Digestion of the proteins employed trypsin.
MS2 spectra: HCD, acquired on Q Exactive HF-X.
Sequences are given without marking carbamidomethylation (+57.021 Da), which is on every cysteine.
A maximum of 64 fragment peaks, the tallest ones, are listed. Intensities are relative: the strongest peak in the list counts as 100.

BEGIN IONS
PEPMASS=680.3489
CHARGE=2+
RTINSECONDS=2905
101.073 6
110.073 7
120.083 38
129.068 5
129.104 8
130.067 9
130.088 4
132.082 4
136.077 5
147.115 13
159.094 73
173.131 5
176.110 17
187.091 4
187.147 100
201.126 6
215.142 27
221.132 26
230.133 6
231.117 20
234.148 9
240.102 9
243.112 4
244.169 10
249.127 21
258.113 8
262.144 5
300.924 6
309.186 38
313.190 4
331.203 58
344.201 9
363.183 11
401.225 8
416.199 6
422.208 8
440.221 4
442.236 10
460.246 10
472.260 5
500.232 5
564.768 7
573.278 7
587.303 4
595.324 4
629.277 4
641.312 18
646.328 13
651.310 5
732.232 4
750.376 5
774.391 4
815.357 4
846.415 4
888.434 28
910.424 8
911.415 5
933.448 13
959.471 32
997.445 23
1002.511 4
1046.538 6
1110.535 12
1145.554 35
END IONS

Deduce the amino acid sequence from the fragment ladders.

Precursor m/z 680.3489, charge 2+, neutral mass 1358.683 Da.

Beginning at water plus a proton (19.018), read the y ions from the C-terminus:
y1 147.115: +128.097 = K
y2 234.148: +87.033 = S
y3 331.203: +97.055 = P
y4 460.246: +129.043 = E
y5 646.328: +186.082 = W
y6 774.391: +128.063 = Q
y7 888.434: +114.043 = N
y8 959.471: +71.037 = A
y9 1145.554: +186.083 = W
Remainder from the last y ion to MH+: 214.14 = tentatively L/I + T, order unknown

Series: b; read from: N-terminus; start: a proton (1.007):
b2 215.142: +214.135 = tentatively L/I + T, order unknown
b3 401.225: +186.083 = W
b4 472.260: +71.035 = A

Combined: <gap 214.135>WANQWEPSK. These steps give only the mass of each gap.

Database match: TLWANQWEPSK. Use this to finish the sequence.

Gap 214.135 -> TL (214.132)
The peptide's calculated mass is 1358.662 Da.

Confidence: near certain, 99%
Assignments: 101.073 [imm Q]; 129.104 [y1-H2O]; 130.088 [y1-NH3]; 147.115 [y1]; 159.094 [imm W]; 187.147 [a2]; 215.142 [b2]; 234.148 [y2]; 243.112 [NQ internal]; 313.190 [y3-H2O]; 331.203 [y3]; 401.225 [b3]; 442.236 [y4-H2O]; 460.246 [y4]; 472.260 [b4]; 500.232 [WANQ internal]; 564.768 [y9-NH3++]; 573.278 [y9++]; 646.328 [y5]; 774.391 [y6]; 888.434 [y7]; 959.471 [y8]; 1145.554 [y9]